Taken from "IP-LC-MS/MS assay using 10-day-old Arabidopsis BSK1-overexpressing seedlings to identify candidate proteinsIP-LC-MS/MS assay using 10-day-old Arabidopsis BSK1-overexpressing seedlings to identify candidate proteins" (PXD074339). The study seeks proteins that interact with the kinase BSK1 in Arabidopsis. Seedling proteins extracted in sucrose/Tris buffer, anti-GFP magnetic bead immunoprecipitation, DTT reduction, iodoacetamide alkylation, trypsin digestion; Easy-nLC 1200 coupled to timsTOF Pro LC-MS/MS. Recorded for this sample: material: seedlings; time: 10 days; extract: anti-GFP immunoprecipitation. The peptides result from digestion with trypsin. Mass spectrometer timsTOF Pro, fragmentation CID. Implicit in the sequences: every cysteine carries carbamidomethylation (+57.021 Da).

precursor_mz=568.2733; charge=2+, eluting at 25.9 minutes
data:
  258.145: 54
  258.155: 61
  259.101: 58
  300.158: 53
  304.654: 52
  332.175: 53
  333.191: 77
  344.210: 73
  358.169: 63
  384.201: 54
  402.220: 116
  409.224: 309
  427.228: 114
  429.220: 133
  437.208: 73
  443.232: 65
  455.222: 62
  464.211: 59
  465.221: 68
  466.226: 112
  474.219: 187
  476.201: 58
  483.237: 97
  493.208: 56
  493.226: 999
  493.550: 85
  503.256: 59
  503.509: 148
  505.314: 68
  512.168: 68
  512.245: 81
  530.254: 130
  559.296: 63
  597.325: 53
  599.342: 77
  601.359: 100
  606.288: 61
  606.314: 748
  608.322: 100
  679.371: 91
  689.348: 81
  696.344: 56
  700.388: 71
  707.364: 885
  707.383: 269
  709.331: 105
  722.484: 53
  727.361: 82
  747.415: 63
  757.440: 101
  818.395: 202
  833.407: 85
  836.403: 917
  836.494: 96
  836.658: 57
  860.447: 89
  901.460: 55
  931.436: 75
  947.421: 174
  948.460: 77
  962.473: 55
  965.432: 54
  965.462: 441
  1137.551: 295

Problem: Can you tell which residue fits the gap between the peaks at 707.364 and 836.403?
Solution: Taking the difference yields 129.039, in agreement with glutamate (E), residue mass 129.043.

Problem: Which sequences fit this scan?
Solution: GLEETICSAR
Conf.: confident

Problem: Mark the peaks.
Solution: b3 (300.16), y3 (333.19), y8-18^2 (474.22), y4-17 (476.20), y8^2 (483.24), y4 (493.23), b5-18 (512.25), b5 (530.25), y5 (606.31), y6-18 (689.35), y6 (707.36), y7-18 (818.40), y7 (836.40), y8-18 (947.42), y8 (965.43)

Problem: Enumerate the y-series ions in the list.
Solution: y3, y4, y5, y6, y7 and y8.